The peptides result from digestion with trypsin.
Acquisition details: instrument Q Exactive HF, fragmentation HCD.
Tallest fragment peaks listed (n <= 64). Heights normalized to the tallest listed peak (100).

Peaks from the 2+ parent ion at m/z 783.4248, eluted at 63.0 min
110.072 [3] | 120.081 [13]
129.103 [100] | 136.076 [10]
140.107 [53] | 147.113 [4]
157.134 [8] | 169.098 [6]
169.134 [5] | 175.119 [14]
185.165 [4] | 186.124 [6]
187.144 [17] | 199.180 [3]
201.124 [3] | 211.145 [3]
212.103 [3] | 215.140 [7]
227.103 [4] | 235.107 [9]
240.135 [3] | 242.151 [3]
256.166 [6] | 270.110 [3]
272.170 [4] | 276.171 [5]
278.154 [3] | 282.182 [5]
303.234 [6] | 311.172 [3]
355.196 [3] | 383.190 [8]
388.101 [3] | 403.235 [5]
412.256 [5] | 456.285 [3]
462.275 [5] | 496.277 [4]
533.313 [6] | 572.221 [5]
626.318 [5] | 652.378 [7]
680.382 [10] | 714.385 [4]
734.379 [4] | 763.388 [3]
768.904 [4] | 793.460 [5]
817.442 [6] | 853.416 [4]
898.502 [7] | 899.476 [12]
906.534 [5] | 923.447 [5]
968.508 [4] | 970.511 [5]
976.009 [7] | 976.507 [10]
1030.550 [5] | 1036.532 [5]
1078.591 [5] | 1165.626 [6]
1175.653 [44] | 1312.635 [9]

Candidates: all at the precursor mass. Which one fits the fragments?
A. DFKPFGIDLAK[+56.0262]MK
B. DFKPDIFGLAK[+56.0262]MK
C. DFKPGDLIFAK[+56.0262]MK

C
Number of matched b and y ions: 7 for A, 7 for B and 9 for C.

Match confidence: probable
Ions assigned: {"129.103": "y1-H2O", "1175.653": "y10", "120.081": "imm F", "680.382": "y5", "235.107": "a2", "383.190": "internal PGDL", "652.378": "y11^2", "533.313": "y4", "793.460": "y6", "1078.591": "y9", "403.235": "internal FAK[+56.0262]", "462.275": "y3", "147.113": "y1", "496.277": "internal PGDLI", "278.154": "y2", "270.110": "internal PGD"}